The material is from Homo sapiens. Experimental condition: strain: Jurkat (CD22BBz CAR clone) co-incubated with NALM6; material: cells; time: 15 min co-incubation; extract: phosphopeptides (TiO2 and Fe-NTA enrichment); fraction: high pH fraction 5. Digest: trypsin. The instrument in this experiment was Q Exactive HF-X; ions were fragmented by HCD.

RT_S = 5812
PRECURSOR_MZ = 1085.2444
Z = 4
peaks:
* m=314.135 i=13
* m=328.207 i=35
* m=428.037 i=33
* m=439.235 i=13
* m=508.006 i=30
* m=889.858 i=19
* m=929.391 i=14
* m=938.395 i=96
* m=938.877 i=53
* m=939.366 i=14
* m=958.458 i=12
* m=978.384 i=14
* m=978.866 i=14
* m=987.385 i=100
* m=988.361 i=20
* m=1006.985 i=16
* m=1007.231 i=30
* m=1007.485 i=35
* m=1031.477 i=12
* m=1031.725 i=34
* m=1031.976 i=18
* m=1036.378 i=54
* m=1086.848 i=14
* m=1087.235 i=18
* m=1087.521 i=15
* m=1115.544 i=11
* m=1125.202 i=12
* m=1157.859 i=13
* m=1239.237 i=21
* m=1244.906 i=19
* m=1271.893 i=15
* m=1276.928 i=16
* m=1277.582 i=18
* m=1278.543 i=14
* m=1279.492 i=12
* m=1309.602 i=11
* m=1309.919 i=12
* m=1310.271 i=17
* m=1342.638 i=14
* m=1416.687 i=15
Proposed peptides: no reliable match